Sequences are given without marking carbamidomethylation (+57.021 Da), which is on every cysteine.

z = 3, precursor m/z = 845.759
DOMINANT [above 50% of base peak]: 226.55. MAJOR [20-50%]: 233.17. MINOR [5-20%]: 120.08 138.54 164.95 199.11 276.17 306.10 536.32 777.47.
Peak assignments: 120.08 [imm(F)], 233.17 [a(2)], 276.17 [y(2)], 536.32 [y(4)], 777.47 [y(6)]
Assignment: FISVSSLYTPTSSGESDQIFITR
Match confidence: weak
Other possibilities: none found
Measured neutral mass: 2534.255 Da

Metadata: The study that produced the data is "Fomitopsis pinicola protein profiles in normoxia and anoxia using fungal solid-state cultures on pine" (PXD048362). Species sampled: Fomitopsis pinicola. Enzyme: trypsin. The data come from Orbitrap Exploris 480.